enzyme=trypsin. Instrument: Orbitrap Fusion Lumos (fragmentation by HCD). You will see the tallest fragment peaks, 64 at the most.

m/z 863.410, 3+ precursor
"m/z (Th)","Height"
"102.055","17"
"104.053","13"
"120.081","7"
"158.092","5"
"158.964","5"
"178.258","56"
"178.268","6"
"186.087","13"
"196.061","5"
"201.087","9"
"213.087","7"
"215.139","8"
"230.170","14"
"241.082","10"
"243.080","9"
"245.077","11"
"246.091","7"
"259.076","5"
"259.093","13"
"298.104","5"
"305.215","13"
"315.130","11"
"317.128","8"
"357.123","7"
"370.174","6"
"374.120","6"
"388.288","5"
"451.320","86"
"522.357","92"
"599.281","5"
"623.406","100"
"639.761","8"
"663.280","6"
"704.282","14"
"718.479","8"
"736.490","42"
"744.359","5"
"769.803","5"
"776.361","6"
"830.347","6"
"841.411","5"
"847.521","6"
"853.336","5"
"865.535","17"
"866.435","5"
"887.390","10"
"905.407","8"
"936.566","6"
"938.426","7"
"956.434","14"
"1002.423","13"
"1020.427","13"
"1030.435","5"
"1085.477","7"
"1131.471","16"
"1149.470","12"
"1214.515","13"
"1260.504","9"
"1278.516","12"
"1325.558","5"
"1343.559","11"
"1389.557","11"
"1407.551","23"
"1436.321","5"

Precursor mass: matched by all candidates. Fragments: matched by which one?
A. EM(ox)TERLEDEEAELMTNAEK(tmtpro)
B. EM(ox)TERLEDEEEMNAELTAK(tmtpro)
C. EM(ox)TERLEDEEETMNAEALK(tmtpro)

B, which is EM(ox)TERLEDEEEMNAELTAK(tmtpro).

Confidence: 0.99
Labelled peaks: 623.406: y3, 522.357: y2, 451.320: y1, 736.490: y4, 1407.551: b11, 102.055: a1, 865.535: y5, 1131.471: b9-H2O, 956.434: b8-CH4SO, 704.282: b11++, 305.215: whole tag, 104.053: M immonium, 1020.427: b8, 1214.515: b10-CH4SO, 186.087: int NA, 1002.423: b8-H2O, 259.093: int EE, 1149.470: b9, 1278.516: b10, 245.077: int ED, 315.130: int NAE, 1343.559: b11-CH4SO, 1389.557: b11-H2O, 887.390: b7-H2O, 241.082: int EE-H2O, 1260.504: b10-H2O, 201.087: int AE, 905.407: b7, 639.761: b10++, 718.479: y4-H2O, 317.128: int MNA, 215.139: int LT, 246.091: int MN, 213.087: b2-CH4SO, 1085.477: b9-CH4SO, 374.120: int EDE, 936.566: y6, 776.361: b6, 847.521: y5-H2O, 663.280: b5, 853.336: b14-H2O++, 599.281: b5-CH4SO, 841.411: b7-CH4SO, 769.803: b12++, 158.092: int NA-CO, 259.076: b2-H2O